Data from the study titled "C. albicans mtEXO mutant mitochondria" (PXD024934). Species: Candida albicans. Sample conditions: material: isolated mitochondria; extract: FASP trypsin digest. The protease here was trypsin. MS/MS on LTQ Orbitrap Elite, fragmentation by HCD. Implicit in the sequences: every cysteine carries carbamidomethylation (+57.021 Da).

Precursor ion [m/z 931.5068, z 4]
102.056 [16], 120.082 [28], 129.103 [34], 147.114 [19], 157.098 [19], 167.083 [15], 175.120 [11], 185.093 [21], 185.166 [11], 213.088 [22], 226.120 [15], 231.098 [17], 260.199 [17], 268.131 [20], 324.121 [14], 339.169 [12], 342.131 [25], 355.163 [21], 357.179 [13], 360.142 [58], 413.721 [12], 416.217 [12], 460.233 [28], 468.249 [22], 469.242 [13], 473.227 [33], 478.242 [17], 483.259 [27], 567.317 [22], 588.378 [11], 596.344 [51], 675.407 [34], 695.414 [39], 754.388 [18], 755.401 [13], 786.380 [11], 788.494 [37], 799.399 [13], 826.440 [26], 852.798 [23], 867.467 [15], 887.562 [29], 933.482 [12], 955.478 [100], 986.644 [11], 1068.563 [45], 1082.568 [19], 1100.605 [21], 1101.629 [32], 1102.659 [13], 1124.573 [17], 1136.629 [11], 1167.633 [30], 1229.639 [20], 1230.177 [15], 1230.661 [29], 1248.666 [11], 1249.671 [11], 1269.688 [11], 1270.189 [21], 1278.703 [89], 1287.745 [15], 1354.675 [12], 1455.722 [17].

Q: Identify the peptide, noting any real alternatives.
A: (ac)-STEIKPQELVPSTASQNLLNDKWDVVLSNTLIK
Confidence: very strong

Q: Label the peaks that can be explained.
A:
m/z 147.114: y1
m/z 260.199: y2
m/z 588.378: y5
m/z 675.407: y6
m/z 788.494: y7
m/z 887.562: y8
m/z 1287.745: y11
m/z 1100.605: y19^2
m/z 1230.177: y22^2
m/z 1278.703: y23^2
m/z 852.798: y23^3
m/z 231.098: b2
m/z 360.142: b3
m/z 473.227: b4
m/z 826.440: b7
m/z 413.721: b7^2
m/z 955.478: b8
m/z 478.242: b8^2
m/z 1068.563: b9
m/z 1167.633: b10
m/z 129.103: y1-H2O
m/z 1269.688: y23-H2O^2
m/z 1270.189: y23-NH3^2
m/z 213.088: b2-H2O
m/z 342.131: b3-H2O
m/z 469.242: b8-H2O^2
m/z 102.056: a1
m/z 157.098: internal PS-CO
m/z 167.083: internal PS-H2O
m/z 185.093: internal PS
m/z 226.120: internal PQ
m/z 355.163: internal PQE
m/z 357.179: internal PSTA
m/z 416.217: internal LSNT
m/z 468.249: internal PQEL
m/z 483.259: internal KPQE
m/z 567.317: internal PQELV